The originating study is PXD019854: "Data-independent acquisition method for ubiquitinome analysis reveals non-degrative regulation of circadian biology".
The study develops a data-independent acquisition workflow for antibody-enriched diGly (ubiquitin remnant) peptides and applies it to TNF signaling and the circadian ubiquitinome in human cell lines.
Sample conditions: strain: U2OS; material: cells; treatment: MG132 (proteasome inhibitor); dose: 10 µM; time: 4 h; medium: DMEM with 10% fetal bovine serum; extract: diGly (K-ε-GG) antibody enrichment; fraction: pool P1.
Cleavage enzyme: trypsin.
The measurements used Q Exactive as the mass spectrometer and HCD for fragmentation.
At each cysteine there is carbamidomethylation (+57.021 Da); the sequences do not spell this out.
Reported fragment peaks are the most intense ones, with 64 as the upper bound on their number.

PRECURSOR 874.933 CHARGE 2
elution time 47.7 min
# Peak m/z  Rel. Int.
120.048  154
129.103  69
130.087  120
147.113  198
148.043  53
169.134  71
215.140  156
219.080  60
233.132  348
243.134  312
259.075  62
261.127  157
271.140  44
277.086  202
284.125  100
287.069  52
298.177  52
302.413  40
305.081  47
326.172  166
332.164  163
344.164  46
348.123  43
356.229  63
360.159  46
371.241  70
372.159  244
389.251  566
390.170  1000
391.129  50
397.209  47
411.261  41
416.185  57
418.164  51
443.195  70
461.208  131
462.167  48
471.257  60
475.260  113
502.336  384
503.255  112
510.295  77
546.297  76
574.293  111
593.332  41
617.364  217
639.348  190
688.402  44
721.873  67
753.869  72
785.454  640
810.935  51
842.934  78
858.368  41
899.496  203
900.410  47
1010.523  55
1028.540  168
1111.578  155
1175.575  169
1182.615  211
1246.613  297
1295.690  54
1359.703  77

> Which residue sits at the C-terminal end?
Lysine, i.e. K.

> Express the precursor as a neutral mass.
1747.851 Da, obtained as 2 × (m/z − 1.00728).

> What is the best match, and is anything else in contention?
1. LEM[Oxidation]IAM[Oxidation]ENPADLK[GG]K | 99%

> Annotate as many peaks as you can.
{"b3": 390.17, "y6": 785.45, "y2": 389.25, "y3": 502.34, "int. M[Oxidation]I-CO": 233.13, "b2": 243.13, "y10": 1246.61, "b3-H2O": 372.16, "y4": 617.36, "y10-CH4SO": 1182.62, "y7": 899.50, "int. EM[Oxidation]": 277.09, "y1": 147.11, "int. PADLK[GG]": 639.35, "y9": 1175.58, "y8": 1028.54, "b3-CH4SO": 326.17, "int. M[Oxidation]IA": 332.16, "int. M[Oxidation]I": 261.13, "a2": 215.14, "y9-CH4SO": 1111.58, "int. EM[Oxidation]IA": 461.21, "y1-NH3": 130.09, "a4": 475.26, "b4": 503.26, "b5": 574.29, "int. PAD": 284.13, "prec-CH4SO^2": 842.93, "b5-CH4SO": 510.30, "y11": 1359.70, "a5": 546.30, "y12^2": 753.87, "y2-H2O": 371.24, "y1-H2O": 129.10, "y12-CH4SO^2": 721.87, "int. LK[GG]": 356.23, "int. EM[Oxidation]-H2O": 259.08, "int. DLK[GG]": 471.26, "int. AM[Oxidation]": 219.08, "y8-H2O": 1010.52, "y11-CH4SO": 1295.69, "int. M[Oxidation]EN": 391.13, "int. AM[Oxidation]EN": 462.17, "b8-CH4SO": 900.41, "int. PADL": 397.21, "y5": 688.40, "int. AM[Oxidation]E": 348.12}

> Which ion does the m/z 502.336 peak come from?
The peak at m/z 502.336 is the ion y3, which here means the last 3 residues (LKK), charge 1+.

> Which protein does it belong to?
Ubiquitin-protein ligase E3A (UBE3A, Q05086), residues 540 to 553.

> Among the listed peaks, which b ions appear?
b2, b3, b4 and b5.